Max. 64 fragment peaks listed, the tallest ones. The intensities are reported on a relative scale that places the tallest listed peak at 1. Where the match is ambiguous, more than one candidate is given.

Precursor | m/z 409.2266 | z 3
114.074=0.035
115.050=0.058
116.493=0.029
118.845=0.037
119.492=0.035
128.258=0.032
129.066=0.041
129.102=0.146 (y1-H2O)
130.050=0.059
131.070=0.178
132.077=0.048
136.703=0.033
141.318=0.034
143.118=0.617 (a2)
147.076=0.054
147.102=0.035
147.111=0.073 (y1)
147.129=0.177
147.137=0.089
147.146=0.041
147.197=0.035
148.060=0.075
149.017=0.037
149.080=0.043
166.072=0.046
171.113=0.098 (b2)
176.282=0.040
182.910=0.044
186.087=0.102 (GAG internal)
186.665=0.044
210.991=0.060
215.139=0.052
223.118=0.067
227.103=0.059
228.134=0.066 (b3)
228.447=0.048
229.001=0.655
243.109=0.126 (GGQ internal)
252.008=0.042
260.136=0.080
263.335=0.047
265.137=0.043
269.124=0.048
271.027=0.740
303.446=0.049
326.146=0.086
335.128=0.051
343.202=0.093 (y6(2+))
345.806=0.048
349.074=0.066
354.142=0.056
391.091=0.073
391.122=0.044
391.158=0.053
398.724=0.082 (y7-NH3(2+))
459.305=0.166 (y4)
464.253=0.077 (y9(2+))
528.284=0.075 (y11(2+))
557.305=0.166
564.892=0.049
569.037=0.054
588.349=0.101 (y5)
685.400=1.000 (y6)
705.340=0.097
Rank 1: GLGAGGQPEVGRK
Confidence: 0.99
Mods: none; Calculated monoisotopic mass: 1224.6575 Da; Precursor mass error: +0.4 ppm; Protein match: Cell division protein FtsZ (ftsZ, A0A4J1SAH6); Protein positions: 69-81; Organism: Streptococcus pneumoniae; Measured neutral mass: 1224.658 Da; Order not shown by the fragments: G1-L2, G5-Q7, V10-R12

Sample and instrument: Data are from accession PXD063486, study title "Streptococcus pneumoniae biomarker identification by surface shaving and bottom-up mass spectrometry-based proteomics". The sample originates from Streptococcus pneumoniae. Cells grown 18 h on Columbia blood agar, washed in PBS, immobilised in LPI flow cells, surface-shaved with trypsin 20 min, overnight digestion, desalted; nanoLC C18, 90 min gradient, Orbitrap DDA HCD, label-free quantification. Experimental condition: strain: CCUG 17113; material: intact cells (surface-shaved peptides); medium: Columbia agar with 5% horse blood; time: 18 h (stationary phase); extract: trypsin surface shaving; method: Orbitrap Fusion Lumos, DDA. Cleaved with trypsin.